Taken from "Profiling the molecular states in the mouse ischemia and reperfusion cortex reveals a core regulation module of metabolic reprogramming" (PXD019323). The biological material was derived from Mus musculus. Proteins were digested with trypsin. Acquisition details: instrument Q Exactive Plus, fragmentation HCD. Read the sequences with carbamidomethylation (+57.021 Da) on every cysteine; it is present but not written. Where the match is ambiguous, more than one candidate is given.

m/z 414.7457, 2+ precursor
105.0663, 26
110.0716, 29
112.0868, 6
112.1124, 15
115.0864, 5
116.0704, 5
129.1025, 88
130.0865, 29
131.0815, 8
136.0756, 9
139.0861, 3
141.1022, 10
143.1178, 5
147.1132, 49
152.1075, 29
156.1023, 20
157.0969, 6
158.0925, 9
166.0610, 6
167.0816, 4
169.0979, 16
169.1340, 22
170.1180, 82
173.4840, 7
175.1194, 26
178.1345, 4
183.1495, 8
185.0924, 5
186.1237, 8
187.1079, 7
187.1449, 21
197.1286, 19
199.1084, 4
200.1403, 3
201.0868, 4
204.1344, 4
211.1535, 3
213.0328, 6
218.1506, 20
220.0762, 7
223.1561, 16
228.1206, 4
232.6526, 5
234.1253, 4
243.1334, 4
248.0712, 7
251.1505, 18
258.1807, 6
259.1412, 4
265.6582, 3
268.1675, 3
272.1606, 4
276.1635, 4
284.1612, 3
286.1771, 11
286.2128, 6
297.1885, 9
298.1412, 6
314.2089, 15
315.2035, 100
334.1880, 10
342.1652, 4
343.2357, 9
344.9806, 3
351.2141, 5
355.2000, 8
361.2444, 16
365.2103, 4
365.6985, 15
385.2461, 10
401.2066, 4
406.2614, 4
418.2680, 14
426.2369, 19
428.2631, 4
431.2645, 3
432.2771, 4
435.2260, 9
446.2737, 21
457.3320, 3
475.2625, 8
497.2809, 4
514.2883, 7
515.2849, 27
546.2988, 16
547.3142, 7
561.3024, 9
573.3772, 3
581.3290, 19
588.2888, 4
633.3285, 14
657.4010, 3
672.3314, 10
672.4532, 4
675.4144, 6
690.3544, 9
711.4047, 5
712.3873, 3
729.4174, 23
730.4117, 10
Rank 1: VK(+86.04)AEPAK (fairly confident, 90%)
PTMs: hydroxyisobutyrylation on K2 | Elemental formula: C37H65N9O12 | Calculated mass: 827.4753 Da | Explained intensity: 34% | Bond coverage: 6 of 6 | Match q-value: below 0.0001 | Protein match: Phosphoglycerate kinase 1 (Pgk1, P09411) | Protein's organism: Mus musculus | Stretches of unproven order: none
Fragment annotation: 315.2035 [y3] | 129.1025 [y1-H2O] | 147.1132 [y1] | 130.0865 [y1-NH3] | 515.2849 [y5] | 729.4174 [y6] | 218.1506 [y2] | 426.2369 [y4-H2O] | 314.2089 [b2] | 385.2461 [b3] | 514.2883 [b4] | 286.2128 [a2] | 298.1412 [internal AEP] | 711.4047 [y6-H2O] | 365.2103 [y6^2+] | 200.1403 [y2-H2O] | 712.3873 [y6-NH3]